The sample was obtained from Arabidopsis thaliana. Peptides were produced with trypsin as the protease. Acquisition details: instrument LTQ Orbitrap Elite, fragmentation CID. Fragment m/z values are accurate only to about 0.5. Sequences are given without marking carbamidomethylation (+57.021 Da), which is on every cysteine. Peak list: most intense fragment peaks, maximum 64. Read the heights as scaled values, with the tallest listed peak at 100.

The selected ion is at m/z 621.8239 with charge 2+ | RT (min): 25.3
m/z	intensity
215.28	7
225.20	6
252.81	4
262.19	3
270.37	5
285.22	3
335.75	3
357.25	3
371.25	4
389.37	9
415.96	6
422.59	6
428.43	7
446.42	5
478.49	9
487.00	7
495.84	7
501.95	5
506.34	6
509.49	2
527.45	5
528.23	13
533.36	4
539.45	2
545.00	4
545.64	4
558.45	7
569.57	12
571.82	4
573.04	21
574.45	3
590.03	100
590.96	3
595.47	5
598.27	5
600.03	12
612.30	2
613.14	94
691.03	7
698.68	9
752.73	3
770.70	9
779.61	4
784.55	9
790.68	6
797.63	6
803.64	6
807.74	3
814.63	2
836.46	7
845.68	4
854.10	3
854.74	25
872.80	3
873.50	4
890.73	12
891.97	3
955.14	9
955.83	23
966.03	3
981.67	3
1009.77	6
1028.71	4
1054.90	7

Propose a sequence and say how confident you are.
STVTGVEM(ox)FKK 99%

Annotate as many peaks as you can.
ion	m/z
b3-H2O	270.37
b4	389.37
y3	422.59
b5-H2O	428.43
b5	446.42
y8++	478.49
b6-H2O	527.45
y9++	528.23
b6	545.64
y4	569.57
p-H2O++	613.14
y5	698.68
y6-H2O	779.61
y6	797.63
b8-H2O	803.64
y7	854.74
y8	955.83
y9	1054.90

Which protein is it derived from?
Elongation factor Tu, mitochondrial (TUFA, Q9ZT91), residues 314 to 324 (shared; other genes: 3).

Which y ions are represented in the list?
y3, y4, y5, y6, y7, y8 and y9.

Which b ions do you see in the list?
b4, b5 and b6.

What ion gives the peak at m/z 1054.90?
The annotation at m/z 1054.90 is y9, which stands for the last 9 residues (VTGVEMFKK), charge 1+.